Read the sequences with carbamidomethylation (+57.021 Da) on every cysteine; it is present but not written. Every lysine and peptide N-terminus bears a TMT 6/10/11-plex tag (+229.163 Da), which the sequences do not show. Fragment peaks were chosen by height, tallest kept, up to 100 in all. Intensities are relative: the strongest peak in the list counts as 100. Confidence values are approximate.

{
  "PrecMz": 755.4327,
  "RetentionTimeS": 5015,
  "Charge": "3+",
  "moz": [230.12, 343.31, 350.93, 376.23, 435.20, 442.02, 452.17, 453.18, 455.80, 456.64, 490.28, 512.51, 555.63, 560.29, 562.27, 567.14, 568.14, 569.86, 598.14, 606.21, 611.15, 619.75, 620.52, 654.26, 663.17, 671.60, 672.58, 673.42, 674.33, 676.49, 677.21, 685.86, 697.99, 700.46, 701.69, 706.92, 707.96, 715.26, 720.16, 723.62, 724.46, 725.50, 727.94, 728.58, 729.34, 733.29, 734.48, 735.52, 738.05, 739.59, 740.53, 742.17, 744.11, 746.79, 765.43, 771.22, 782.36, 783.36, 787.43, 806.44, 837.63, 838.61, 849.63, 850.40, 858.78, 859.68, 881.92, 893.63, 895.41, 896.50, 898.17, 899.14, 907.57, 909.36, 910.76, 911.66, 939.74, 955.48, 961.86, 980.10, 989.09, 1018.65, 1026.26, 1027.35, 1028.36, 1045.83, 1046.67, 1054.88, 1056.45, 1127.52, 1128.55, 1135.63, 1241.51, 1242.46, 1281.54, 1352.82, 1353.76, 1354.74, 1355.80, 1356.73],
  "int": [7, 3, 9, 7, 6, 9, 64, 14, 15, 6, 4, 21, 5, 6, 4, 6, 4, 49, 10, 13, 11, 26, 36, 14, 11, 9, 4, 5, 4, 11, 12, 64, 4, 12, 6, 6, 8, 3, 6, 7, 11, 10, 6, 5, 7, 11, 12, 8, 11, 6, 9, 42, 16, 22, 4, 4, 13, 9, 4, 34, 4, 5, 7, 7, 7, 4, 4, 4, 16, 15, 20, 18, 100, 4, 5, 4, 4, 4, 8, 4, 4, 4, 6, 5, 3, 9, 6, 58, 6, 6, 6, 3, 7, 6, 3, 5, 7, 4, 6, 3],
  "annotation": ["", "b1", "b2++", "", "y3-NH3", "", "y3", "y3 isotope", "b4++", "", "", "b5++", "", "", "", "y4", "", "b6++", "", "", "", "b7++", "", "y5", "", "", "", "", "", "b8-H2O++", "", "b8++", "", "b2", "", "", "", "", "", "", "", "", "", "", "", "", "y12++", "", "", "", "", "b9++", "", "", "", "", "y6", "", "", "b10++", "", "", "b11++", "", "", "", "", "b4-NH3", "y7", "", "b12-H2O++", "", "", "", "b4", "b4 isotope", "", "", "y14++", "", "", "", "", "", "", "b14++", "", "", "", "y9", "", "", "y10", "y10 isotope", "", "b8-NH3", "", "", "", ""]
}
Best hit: LKPLLNTMIQSN[+0.9840]YNR - good; LKPLLNTMIQSNYN[+0.9840]R - speculative
Mods: deamidation on N12
Molecular formula: C95[13C]8H172N24[15N]2O28S
Calculated mass: 2263.2764 Da
Precursor mass error: -0.1 ppm
Explained intensity: 44%
Bond coverage: 13 of 14
Taxon: Homo sapiens
Neutral mass: 2263.276 Da

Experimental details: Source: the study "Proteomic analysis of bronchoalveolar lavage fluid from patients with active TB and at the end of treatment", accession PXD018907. Derived from Homo sapiens. Sample details: material: bronchoalveolar lavage fluid supernatant; mixed groups: active TB pretreatment and end of treatment in one TMT set; extract: albumin and IgG depleted, C18 StageTip fractionated peptides; fraction: fraction 9. The digesting enzyme was trypsin. Spectra were recorded on Orbitrap Fusion Lumos using CID fragmentation. Fragments were measured at unit resolution, so match them within 0.5 m/z.